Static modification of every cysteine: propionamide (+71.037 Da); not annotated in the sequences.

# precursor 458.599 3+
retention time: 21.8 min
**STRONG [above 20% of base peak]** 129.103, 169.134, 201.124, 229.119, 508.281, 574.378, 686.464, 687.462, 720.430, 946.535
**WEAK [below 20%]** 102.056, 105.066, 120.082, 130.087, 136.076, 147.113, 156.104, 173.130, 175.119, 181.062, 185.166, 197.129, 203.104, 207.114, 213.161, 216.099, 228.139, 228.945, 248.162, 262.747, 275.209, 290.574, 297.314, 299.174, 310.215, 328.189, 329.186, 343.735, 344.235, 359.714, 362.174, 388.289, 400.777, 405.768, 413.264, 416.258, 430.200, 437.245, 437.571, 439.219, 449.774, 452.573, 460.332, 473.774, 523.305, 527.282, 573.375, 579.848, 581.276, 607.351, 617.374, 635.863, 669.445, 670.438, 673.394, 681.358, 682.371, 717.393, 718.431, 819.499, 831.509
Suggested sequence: SQLVDITSQVRK - confident, 99%
PTMs: none
Elemental formula: C58H104N18O20
Backbone bonds with an ion: 7 of 11
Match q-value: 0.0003
Protein match: Secondary thiamine-phosphate synthase enzyme (SAMN02745219_03077, A0A1M6L7W2)
Residues whose order the peaks leave open: S1-Q2, S8-R11
Annotated peaks: y1-H2O at 129.10; y8 at 946.54; b2 at 216.10; y5 at 617.37; y6 at 718.43; y1 at 147.11; y9++ at 523.31; y10++ at 579.85; y8++ at 473.77; y1-NH3 at 130.09; y7++ at 416.26; y7 at 831.51; y6++ at 359.71; b3 at 329.19

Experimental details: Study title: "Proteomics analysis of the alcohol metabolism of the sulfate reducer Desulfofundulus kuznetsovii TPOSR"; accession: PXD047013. organism=Desulfofundulus sp. TPOSR. The sample: strain: TPOSR (DSM 110707); genome: GCF_011393055.1; material: cells; treatment: lactate (20 mM) as electron donor; time: mid-exponential phase. Proteolysis: trypsin. The fragmentation method was HCD, and the measurements were made on Orbitrap Exploris 480.